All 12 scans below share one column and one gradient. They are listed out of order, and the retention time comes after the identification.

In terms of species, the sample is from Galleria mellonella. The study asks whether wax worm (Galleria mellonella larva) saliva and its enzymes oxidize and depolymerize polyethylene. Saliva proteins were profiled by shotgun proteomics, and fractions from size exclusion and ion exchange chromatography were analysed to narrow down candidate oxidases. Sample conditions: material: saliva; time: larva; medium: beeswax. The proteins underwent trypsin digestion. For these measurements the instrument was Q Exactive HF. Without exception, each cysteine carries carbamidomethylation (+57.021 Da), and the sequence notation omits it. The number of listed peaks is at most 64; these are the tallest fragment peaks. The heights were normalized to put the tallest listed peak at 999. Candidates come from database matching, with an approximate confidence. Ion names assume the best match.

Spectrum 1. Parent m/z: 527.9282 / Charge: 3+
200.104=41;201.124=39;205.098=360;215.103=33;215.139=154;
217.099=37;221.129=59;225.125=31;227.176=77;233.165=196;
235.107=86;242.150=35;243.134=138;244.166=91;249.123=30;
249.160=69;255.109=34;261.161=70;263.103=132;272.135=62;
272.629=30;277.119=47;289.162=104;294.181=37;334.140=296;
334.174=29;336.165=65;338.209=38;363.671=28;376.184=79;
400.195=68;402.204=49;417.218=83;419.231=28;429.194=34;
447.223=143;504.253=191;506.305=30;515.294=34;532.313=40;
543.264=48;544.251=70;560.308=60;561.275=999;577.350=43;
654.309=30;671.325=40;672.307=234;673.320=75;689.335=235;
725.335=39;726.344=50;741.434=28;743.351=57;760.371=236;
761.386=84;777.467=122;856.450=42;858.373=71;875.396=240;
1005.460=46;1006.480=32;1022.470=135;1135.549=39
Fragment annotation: 289.16: y2 +NR, 417.22: y3 +Q, 504.25: y4 +S, 561.28: y5 +G, 689.34: y6 +Q, 760.37: y7 +A, 875.40: y8 +D, 1022.47: y9 +F, 1135.55: y10 +L, 205.10: b2 +GF, 334.14: b3 +E, 447.22: b4 +L, 560.31: b5 +L, 272.14: y2-NH3, 400.20: y3-NH3, 543.26: y5-H2O, 544.25: y5-NH3, 272.63: y5-NH3++, 671.33: y6-H2O, 672.31: y6-NH3, 336.17: y6-H2O++, 743.35: y7-NH3, 858.37: y8-NH3, 429.19: y8-H2O++, 419.23: a4, 532.31: a5, 200.10: internal AQ, 215.14: internal EL-CO, 225.13: internal EL-H2O, 227.18: internal LL, 233.17: internal LF-CO, 235.11: internal FD-CO, 243.13: internal EL, 249.12: internal FE-CO, 261.16: internal LF, 263.10: internal FD, 277.12: internal FE, 376.18: internal LFD
Peptide call: GFELLFDAQGSQNR (confident)
tR = 50.5 min

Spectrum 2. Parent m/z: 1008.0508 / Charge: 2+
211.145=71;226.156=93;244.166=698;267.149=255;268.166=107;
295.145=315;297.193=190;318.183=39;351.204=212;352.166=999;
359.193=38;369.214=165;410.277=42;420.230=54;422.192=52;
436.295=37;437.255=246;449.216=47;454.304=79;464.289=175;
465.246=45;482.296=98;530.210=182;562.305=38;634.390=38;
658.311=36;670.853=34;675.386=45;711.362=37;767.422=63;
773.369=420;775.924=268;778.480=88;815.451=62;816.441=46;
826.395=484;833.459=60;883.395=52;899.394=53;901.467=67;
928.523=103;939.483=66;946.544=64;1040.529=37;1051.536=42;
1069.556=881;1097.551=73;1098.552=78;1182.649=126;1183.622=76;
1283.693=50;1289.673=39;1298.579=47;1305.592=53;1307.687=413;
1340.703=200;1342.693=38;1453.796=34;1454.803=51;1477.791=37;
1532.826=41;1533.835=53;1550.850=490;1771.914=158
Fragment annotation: 244.17: y2 +PK, 359.19: y3 +D, 773.37: y7, 901.47: y8 +K, 1069.56: y10 +PA, 1182.65: y11 +I, 1283.69: y12 +T, 1340.70: y13 +G, 670.85: y13++, 1453.80: y14 +L, 1550.85: y15 +P, 775.92: y15++, 295.15: b2 +FF, 352.17: b3 +G, 465.25: b4 +L, 562.31: b5 +P, 675.39: b6 +L, 833.46: b8 +GT, 946.54: b9 +I, 1771.91: b17, 226.16: y2-H2O, 658.31: y6-H2O, 1051.54: y10-H2O, 1532.83: y15-H2O, 1533.84: y15-NH3, 767.42: y15-NH3++, 815.45: b8-H2O, 928.52: b9-H2O, 267.15: a2, 437.26: a4, 211.15: internal LP, 268.17: internal GLP, 297.19: internal PAK, 318.18: internal FGL, 369.21: internal PLGT, 410.28: internal IPAK, 482.30: internal PLGTI, 530.21: internal PSTED, 1454.80: y14 13C
Peptide call: FFGLPLGTIPAKPSTEDPK (confident)
tR = 50.8 min

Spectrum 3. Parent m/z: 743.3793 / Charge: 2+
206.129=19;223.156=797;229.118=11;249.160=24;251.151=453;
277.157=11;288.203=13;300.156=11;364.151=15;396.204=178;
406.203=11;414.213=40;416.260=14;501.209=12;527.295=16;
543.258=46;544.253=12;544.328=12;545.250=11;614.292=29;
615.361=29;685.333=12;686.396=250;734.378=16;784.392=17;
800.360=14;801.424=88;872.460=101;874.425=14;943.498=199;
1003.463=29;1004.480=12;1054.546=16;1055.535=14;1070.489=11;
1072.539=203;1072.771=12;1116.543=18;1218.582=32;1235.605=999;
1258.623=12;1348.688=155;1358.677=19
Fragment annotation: 288.20: y2 +LR, 416.26: y3 +Q, 615.36: y5 +AQ, 686.40: y6 +A, 801.42: y7 +D, 872.46: y8 +A, 943.50: y9 +A, 1072.54: y10 +E, 1235.61: y11 +Y, 1348.69: y12 +I, 251.15: b2 +HI, 414.21: b3 +Y, 543.26: b4 +E, 614.29: b5 +A, 685.33: b6 +A, 800.36: b7 +D, 1070.49: b10 +AAQ, 527.30: y4-NH3, 784.39: y7-NH3, 1218.58: y11-NH3, 396.20: b3-H2O, 223.16: a2, 734.38: precursor-H2O++, 249.16: internal IY-CO, 277.16: internal IY, 364.15: internal YEA
Peptide call: HIYEAADAAQQLR (confident)
tR = 21.7 min

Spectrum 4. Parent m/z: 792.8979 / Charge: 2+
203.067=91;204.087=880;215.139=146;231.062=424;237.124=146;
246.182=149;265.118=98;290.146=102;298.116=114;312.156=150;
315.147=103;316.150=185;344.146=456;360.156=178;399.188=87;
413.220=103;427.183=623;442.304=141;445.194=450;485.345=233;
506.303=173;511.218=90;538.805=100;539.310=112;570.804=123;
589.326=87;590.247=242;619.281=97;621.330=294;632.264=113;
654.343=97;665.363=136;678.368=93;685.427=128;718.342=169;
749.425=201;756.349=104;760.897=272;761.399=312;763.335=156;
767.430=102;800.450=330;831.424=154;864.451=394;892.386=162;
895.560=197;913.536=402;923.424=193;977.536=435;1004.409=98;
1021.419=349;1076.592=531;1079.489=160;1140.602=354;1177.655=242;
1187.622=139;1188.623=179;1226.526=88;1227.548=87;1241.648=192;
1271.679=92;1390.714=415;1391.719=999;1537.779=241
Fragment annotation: 246.18: y2 +VK, 506.30: y4 +M(ox)L, 621.33: y5 +D, 749.43: y6 +K, 864.45: y7 +D, 977.54: y8 +L, 1140.60: y9 +Y, 570.80: y9++, 1241.65: y10 +T, 231.06: b2 +DD, 344.15: b3 +L, 445.19: b4 +T, 1079.49: b9, 1226.53: b10 +M(ox), 442.30: y4-CH4SO, 685.43: y6-CH4SO, 800.45: y7-CH4SO, 913.54: y8-CH4SO, 538.81: y9-CH4SO++, 1177.66: y10-CH4SO, 427.18: b4-H2O, 590.25: b5-H2O, 203.07: a2, 316.15: a3, 760.90: precursor-CH4SO++, 539.31: y9-CH4SO++ 13C, 761.40: precursor-CH4SO++ 13C
Peptide call: DDLTYLDKDM(ox)LVK (confident)
tR = 35.3 min

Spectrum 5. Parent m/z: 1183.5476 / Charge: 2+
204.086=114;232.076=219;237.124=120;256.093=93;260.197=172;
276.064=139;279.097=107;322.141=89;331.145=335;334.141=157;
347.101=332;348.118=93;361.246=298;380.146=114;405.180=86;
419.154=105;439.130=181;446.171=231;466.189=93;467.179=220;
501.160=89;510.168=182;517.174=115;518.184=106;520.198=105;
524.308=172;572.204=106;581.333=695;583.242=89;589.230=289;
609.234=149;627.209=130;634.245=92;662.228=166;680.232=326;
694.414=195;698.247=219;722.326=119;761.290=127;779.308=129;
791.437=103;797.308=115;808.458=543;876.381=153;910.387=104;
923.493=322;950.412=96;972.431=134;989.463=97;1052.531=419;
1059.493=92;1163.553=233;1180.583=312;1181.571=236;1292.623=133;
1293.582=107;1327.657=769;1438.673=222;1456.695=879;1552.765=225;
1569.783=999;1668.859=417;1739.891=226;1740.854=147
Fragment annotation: 260.20: y2 +LK, 361.25: y3 +T, 524.31: y4 +Y, 581.33: y5 +G, 694.41: y6 +L, 808.46: y7 +N, 923.49: y8 +D, 1052.53: y9 +E, 1180.58: y10 +Q, 1327.66: y11 +F, 1456.70: y12 +E, 1569.78: y13 +L, 1668.86: y14 +V, 1739.89: y15 +A, 467.18: b4, 627.21: b5 +C, 698.25: b6 +A, 797.31: b7 +V, 910.39: b8 +L, 791.44: y7-NH3, 1163.55: y10-NH3, 1438.67: y12-H2O, 1552.77: y13-NH3, 334.14: b3-H2O, 680.23: b6-H2O, 779.31: b7-H2O, 232.08: internal CA, 276.06: internal DC, 279.10: internal YD, 322.14: internal GYT, 331.15: internal CAV, 347.10: internal DCA, 380.15: internal TYD, 405.18: internal EFQ, 439.13: internal YDC, 446.17: internal DCAV, 510.17: internal YDCA
Peptide call: STYDCAVLEFQEDNLGYTLK (confident)
tR = 60.5 min

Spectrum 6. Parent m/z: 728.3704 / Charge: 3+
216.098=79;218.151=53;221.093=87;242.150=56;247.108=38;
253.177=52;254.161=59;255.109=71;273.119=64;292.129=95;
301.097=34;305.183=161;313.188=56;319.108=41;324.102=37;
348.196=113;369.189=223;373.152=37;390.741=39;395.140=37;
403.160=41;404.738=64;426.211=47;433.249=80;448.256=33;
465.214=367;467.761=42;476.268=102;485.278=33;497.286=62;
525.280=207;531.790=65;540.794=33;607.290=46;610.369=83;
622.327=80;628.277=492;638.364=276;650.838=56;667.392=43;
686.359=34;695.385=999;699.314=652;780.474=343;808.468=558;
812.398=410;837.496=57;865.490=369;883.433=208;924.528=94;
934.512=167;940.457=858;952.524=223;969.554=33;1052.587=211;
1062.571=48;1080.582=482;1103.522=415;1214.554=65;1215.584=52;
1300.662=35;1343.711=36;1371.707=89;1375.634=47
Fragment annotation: 218.15: y2 +AK, 305.18: y3 +S, 465.21: y4 +C, 628.28: y5 +Y, 699.31: y6 +A, 812.40: y7 +L, 883.43: y8 +A, 940.46: y9 +G, 1103.52: y10 +Y, 1375.63: y13 +GSQ, 254.16: b2 +RP, 369.19: b3 +D, 426.21: b4 +G, 525.28: b5 +V, 638.36: b6 +L, 695.39: b7 +G, 348.20: b7++, 808.47: b8 +I, 404.74: b8++, 865.49: b9 +G, 433.25: b9++, 952.52: b10 +S, 1080.58: b11 +Q, 540.79: b11++, 622.33: b12++ +Y, 1300.66: b13 +G, 650.84: b13++, 1371.71: b14 +A, 686.36: b14++, 1214.55: y11-NH3, 607.29: y11-H2O++, 934.51: b10-H2O, 467.76: b10-H2O++, 1062.57: b11-H2O, 531.79: b11-H2O++, 497.29: a5, 610.37: a6, 667.39: a7, 780.47: a8, 837.50: a9, 924.53: a10, 1052.59: a11, 1343.71: a14, 216.10: internal SQ, 221.09: internal YG, 242.15: internal GAL, 255.11: internal GSQ-H2O, 273.12: internal GSQ, 292.13: internal QY, 301.10: internal CSA-H2O, 313.19: internal GALA, 319.11: internal CSA, 324.10: internal YC, 395.14: internal AYC
Peptide call: RPDGVLGIGSQYGALAYCSAK (confident)
tR = 44.8 min

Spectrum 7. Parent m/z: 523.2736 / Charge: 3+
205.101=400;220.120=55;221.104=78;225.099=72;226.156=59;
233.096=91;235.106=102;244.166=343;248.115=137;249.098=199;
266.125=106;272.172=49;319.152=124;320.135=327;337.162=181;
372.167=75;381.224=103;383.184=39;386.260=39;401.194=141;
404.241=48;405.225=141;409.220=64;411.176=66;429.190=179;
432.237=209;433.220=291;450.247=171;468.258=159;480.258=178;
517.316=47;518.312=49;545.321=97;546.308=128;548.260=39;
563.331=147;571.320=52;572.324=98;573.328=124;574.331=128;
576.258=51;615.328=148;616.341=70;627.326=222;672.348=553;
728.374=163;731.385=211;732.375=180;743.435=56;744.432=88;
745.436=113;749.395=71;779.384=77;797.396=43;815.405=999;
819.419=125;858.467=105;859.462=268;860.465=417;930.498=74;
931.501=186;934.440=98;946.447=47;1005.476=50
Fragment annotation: 244.17: y2 +PK, 381.22: y3 +H, 468.26: y4 +S, 615.33: y5 +F, 672.35: y6 +G, 819.42: y7 +F, 934.44: y8 +D, 1005.48: y9 +A, 266.13: b2 +QH, 337.16: b3 +A, 450.25: b4 +L, 563.33: b5 +I, 749.40: b7 +AD, 226.16: y2-H2O, 248.12: b2-H2O, 249.10: b2-NH3, 319.15: b3-H2O, 320.14: b3-NH3, 432.24: b4-H2O, 433.22: b4-NH3, 545.32: b5-H2O, 546.31: b5-NH3, 731.39: b7-H2O, 732.38: b7-NH3, 225.10: internal SH, 235.11: internal FS, 372.17: internal FSH, 429.19: internal GFSH
Peptide call: QHALIADFGFSHPK (confident)
Probably mixed in: TMSTFAFSR/2 at m/z 524.25, with 233.10: b2, 409.22: y3, 480.26: y4, 627.33: y5, 728.37: y6, 815.41: y7, 946.45: y8
tR = 28.9 min

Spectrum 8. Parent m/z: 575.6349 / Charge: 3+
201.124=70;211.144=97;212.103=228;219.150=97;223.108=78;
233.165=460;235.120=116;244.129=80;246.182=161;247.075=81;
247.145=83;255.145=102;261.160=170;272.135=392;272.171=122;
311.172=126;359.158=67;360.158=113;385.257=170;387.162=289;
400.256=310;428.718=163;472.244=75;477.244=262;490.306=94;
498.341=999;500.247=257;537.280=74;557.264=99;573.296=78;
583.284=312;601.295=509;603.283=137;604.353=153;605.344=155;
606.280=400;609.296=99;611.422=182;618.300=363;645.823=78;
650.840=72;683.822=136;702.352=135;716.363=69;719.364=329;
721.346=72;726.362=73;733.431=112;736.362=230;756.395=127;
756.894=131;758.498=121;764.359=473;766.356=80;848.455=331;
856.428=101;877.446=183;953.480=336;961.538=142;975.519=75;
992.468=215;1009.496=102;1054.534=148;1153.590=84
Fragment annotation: 246.18: y2 +VK, 490.31: y4 +ML, 733.43: y6 +KD, 848.46: y7 +D, 961.54: y8 +L, 272.14: b2 +RD, 387.16: b3 +D, 500.25: b4 +L, 601.30: b5 +T, 764.36: b6 +Y, 877.45: b7 +L, 992.47: b8 +D, 618.30: b10++ +KD, 683.82: b11++ +M, 583.28: b5-H2O, 609.30: b10-H2O++, 736.36: a6, 359.16: internal DKD, 360.16: internal DML, 472.24: internal LDKD
Peptide call: RDDLTYLDKDMLVK (confident)
Probably mixed in: LPNVFVTPHIGSGTER/3 at m/z 575.31, with 211.14: b2, 719.36: y7, 856.43: y8, 953.48: y9, 1054.53: y10
tR = 37.5 min

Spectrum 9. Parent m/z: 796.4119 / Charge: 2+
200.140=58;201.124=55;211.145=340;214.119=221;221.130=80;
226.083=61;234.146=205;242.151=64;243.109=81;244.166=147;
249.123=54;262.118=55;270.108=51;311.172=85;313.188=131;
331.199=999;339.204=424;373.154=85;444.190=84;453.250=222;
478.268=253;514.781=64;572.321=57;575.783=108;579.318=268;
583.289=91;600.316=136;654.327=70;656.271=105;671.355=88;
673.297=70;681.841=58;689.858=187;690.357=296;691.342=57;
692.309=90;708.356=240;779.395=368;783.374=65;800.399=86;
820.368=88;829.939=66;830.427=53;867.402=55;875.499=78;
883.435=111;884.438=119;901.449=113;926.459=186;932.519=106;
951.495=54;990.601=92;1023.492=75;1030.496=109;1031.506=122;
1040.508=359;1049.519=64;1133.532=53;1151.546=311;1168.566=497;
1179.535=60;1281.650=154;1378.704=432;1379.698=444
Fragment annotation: 234.15: y2 +SK, 331.20: y3 +P, 478.27: y4 +F, 579.32: y5 +T, 708.36: y6 +E, 779.40: y7 +A, 926.46: y8 +F, 1040.51: y9 +N, 1168.57: y10 +Q, 1281.65: y11 +I, 1378.70: y12 +P, 689.86: y12++, 214.12: b2 +NV, 311.17: b3 +P, 313.19: y3-H2O, 1151.55: y10-NH3, 575.78: y10-H2O++, 211.15: internal PI, 221.13: internal TF-CO, 242.15: internal IQ, 243.11: internal QN, 249.12: internal TF, 262.12: internal NF, 339.20: internal PIQ, 453.25: internal PIQN, 600.32: internal PIQNF, 671.36: internal PIQNFA, 690.36: y12++ 13C, 1379.70: y12 13C
Peptide call: NVPIQNFAETFPSK (confident)
tR = 43.9 min

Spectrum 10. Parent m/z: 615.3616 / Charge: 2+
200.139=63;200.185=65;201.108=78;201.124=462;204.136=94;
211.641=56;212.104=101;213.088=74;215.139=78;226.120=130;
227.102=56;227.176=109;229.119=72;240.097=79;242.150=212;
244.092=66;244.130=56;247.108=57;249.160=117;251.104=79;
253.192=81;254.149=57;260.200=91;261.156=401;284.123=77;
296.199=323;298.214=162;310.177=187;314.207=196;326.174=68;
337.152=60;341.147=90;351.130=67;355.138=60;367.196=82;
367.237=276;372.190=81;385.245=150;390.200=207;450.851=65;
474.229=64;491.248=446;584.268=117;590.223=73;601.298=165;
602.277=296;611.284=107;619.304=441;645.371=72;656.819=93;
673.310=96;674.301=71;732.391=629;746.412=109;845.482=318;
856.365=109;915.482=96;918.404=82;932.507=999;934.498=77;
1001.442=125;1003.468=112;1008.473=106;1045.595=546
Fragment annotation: 261.16: y2 +NK, 390.20: y3 +E, 491.25: y4 +T, 619.30: y5 +Q, 732.39: y6 +L, 845.48: y7 +L, 932.51: y8 +S, 1045.60: y9 +I, 298.21: b3 +AII, 385.25: b4 +S, 244.13: y2-NH3, 372.19: y3-H2O, 601.30: y5-H2O, 602.28: y5-NH3, 915.48: y8-NH3, 367.24: b4-H2O, 201.12: internal IS, 227.18: internal II, 242.15: internal LQ, 244.09: internal EN, 296.20: internal IIS-H2O, 314.21: internal IIS
Peptide call: AIISLLQTENK (confident)
tR = 36.8 min

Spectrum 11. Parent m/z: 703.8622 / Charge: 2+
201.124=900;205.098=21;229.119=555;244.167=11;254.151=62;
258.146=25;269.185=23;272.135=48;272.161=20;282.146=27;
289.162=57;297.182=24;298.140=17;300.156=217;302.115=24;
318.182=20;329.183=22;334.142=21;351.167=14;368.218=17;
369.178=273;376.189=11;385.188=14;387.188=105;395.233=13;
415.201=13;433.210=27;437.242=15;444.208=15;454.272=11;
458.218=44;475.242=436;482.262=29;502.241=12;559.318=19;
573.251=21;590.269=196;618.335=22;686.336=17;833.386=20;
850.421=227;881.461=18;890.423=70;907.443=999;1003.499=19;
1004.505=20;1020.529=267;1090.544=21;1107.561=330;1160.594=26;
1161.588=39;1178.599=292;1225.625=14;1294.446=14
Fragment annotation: 289.16: y2 +NR, 475.24: y3 +W, 590.27: y4 +D, 850.42: y6 +FL, 907.44: y7 +G, 1020.53: y8 +L, 1107.56: y9 +S, 1178.60: y10 +A, 229.12: b2 +DI, 300.16: b3 +A, 387.19: b4 +S, 272.14: y2-NH3, 458.22: y3-NH3, 890.42: y7-NH3, 1003.50: y8-NH3, 1090.54: y9-NH3, 1160.59: y10-H2O, 282.15: b3-H2O, 369.18: b4-H2O, 482.26: b5-H2O, 201.12: a2, 272.16: a3, 205.10: internal GF, 258.15: internal SLG, 302.12: internal DW, 318.18: internal LGF, 329.18: internal ASLG, 376.19: internal FLD, 415.20: internal LDW, 433.21: internal GFLD, 1004.51: y8-NH3 13C
Peptide call: DIASLGFLDWNR (confident)
tR = 67.0 min

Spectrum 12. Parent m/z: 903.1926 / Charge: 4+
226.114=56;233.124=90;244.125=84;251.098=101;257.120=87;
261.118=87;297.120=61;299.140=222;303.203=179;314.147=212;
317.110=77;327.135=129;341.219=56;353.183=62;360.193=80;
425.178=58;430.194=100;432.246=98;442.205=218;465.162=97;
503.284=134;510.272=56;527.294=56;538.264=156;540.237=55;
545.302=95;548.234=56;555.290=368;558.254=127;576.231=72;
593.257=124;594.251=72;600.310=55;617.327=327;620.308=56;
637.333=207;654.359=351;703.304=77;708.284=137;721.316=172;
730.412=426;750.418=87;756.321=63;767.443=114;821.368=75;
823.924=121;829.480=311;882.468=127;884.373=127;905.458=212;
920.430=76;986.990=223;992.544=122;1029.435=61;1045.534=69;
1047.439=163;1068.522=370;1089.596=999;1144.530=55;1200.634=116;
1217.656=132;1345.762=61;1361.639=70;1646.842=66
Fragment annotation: 303.20: y3 +GVK, 432.25: y4 +E, 503.28: y5 +A, 617.33: y6 +N, 730.41: y7 +I, 829.48: y8 +V, 992.54: y9 +Y, 1089.60: y10 +P, 545.30: y10++, 1217.66: y11 +Q, 1345.76: y12 +K, 1646.84: y15 +GED, 823.92: y15++, 905.46: y16++ +Y, 986.99: y17++ +Y, 1068.52: y18++ +Y, 314.15: b3 +NAQ, 442.21: b4 +Q, 555.29: b5 +L, 654.36: b6 +V, 767.44: b7 +L, 882.47: b8 +D, 1045.53: b9 +Y, 1361.64: b12 +SDN, 1200.63: y11-NH3, 297.12: b3-NH3, 425.18: b4-NH3, 538.26: b5-NH3, 637.33: b6-NH3, 750.42: b7-NH3, 527.29: a5, 299.14: internal YY-CO, 317.11: internal SDN, 327.14: internal YY, 341.22: internal QLV, 360.19: internal PYV, 430.19: internal SDNI, 465.16: internal YGED
Peptide call: NAQQLVLDYSDNIYYYGEDKQPYVINAEGVK (confident)
tR = 61.7 min